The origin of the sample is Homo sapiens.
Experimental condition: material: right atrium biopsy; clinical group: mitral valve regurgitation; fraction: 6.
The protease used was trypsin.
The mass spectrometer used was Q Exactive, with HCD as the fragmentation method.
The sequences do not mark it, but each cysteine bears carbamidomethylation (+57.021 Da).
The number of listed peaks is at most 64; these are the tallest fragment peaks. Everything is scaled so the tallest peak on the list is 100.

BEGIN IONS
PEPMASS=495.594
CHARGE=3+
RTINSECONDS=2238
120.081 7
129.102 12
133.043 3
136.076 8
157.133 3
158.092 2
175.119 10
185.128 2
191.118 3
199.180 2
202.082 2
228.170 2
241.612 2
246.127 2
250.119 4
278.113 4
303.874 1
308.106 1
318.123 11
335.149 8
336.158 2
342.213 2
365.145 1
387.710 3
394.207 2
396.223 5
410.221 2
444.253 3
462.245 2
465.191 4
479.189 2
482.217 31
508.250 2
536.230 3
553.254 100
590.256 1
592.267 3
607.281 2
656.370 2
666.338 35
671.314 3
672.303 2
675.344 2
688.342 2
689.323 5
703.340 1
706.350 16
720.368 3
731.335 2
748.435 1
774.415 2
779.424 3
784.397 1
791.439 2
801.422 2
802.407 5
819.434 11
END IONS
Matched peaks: 175.119 is y1 +R, 335.149 is y2 +C, 482.217 is y3 +F, 241.612 is y3²⁺, 553.254 is y4 +A, 666.338 is y5 +L, 779.424 is y6 +L, 228.170 is b2 +VK, 342.213 is b3 +N, 706.350 is b6 +YSN, 819.434 is b7 +L, 410.221 is b7²⁺, 158.092 is y1-NH3, 318.123 is y2-NH3, 465.191 is y3-NH3, 536.230 is y4-NH3, 688.342 is b6-H2O, 689.323 is b6-NH3, 801.422 is b7-H2O, 802.407 is b7-NH3, 791.439 is a7, 157.133 is int. LA-CO, 185.128 is int. LA, 202.082 is int. SN, 250.119 is int. NY-CO, 278.113 is int. NY, 308.106 is int. FC, 365.145 is int. NYS, 479.189 is int. NYSN, 120.081 is Imm-F, 133.043 is Imm-C(cam), 136.076 is Imm-Y
Candidate sequences: {"VKNYSNLLAFCR": 0.98}
Calculated monoisotopic mass: 1483.7606 Da
Intensity explained: 82%
Cleavages seen: 8 of 11
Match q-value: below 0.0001
Source protein: Metaxin-2 (MTX2, O75431)
Organism: Homo sapiens
Measured neutral mass: 1483.760 Da
Order taken from the database: V1-K2, Y4-N6